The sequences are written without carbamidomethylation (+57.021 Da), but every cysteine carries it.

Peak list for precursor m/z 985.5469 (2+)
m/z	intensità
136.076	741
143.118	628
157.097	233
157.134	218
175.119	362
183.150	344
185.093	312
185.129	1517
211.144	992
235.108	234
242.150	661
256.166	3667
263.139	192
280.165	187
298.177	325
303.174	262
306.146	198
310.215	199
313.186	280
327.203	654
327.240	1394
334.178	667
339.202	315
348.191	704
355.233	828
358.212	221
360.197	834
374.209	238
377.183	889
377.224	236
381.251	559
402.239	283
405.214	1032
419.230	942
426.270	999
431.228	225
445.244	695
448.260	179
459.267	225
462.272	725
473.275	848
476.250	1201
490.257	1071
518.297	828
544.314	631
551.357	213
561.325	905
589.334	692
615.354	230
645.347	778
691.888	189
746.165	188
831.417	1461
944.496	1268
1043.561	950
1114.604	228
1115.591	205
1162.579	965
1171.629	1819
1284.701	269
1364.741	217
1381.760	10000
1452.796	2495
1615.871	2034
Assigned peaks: 175.12: y1 +R | 303.17: y3 +GA | 360.20: y4 +G | 459.27: y5 +V | 645.35: y6 +W | 831.42: y8 +GE | 944.50: y9 +I | 1043.56: y10 +V | 1114.60: y11 +A | 1171.63: y12 +G | 1284.70: y13 +I | 1381.76: y14 +P | 1452.80: y15 +A | 1615.87: y16 +Y | 185.13: b2 +LA | 256.17: b3 +A | 355.23: b4 +V | 518.30: b5 +Y | 589.33: b6 +A | 1364.74: y14-NH3 | 157.13: a2 | 327.24: a4 | 157.10: internal VG | 183.15: internal PI-CO | 211.14: internal PI | 235.11: internal YA | 242.15: internal AAV | 263.14: internal VY | 334.18: internal AVY | 339.20: internal APIG | 405.21: internal AAVY | 431.23: internal VYAP | 445.24: internal YAPI | 551.36: internal PIGAVI | 136.08: imm(Y)
Suggested sequence: LAAVYAPIGAVIGEWVGGAR
Confidence in the match: 99%
Modifications: none | Formula: C92H144N24O24 | Calculated monoisotopic mass: 1969.0785 Da | Bond coverage: 16 of 19 | Protein: Binding-protein-dependent transport systems inner membrane component (Pden_0033, A1AY06) | Location: 175-194 | Taxon: Paracoccus denitrificans

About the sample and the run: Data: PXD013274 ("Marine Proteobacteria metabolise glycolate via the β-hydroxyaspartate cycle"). Taxonomy: Paracoccus denitrificans PD1222. Experimental condition: strain: PD1222; material: cells; time: mid-exponential phase; extract: SDS lysate, tryptic peptides (SP3). The digesting enzyme was trypsin. Analysis was carried out on Q Exactive.